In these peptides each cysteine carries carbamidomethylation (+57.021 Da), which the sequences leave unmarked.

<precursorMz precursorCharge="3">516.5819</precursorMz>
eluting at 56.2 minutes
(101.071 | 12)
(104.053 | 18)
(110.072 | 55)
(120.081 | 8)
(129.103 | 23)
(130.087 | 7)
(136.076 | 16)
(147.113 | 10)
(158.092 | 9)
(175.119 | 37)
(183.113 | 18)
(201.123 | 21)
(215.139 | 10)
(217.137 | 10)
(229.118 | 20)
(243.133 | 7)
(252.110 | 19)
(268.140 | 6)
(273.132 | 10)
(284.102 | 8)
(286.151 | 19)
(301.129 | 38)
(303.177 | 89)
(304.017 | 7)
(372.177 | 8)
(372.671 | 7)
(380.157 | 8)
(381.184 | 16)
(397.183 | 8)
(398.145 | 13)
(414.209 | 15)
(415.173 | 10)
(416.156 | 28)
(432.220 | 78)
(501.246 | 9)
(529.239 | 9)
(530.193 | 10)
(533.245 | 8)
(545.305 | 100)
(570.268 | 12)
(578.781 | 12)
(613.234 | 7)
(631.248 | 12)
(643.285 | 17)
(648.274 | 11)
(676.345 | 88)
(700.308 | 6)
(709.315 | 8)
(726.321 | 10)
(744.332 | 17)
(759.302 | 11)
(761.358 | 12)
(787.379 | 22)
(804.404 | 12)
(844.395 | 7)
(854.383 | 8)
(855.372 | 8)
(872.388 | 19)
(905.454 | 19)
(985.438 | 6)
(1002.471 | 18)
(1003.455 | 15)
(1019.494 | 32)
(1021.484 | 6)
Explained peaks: 175.119 y1 | 303.177 y2 | 432.220 y3 | 545.305 y4 | 676.345 y5 | 804.404 y6 | 905.454 y7 | 1019.494 y8 | 578.781 y9^2+ | 229.118 b2 | 529.239 b4 | 643.285 b5 | 744.332 b6 | 372.671 b6^2+ | 872.388 b7 | 158.092 y1-17 | 286.151 y2-17 | 414.209 y3-18 | 787.379 y6-17 | 1002.471 y8-17 | 501.246 y8-18^2+ | 570.268 y9-17^2+ | 709.315 y11-17^2+ | 726.321 b6-18 | 854.383 b7-18 | 201.123 a2 | 844.395 a7 | 215.139 LE-28 internal | 243.133 LE internal | 252.110 HN internal | 301.129 YH internal | 415.173 YHN internal | 416.156 DYH internal | 101.071 Imm-Q | 104.053 Imm-M | 110.072 Imm-H | 136.076 Imm-Y
Best hit: LDYHNTQMLEQR (0.99)
Mass error: +2.6 ppm
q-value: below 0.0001
Measured neutral mass: 1546.724 Da

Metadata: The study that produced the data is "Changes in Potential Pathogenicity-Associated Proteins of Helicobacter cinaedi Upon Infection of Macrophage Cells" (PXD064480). The sample under study is from Helicobacter cinaedi CCUG 18818 = ATCC BAA-847. Recorded for this sample: strain: ATCC BAA-847. The enzyme used for digestion was trypsin. The mass spectrometer was Q Exactive HF.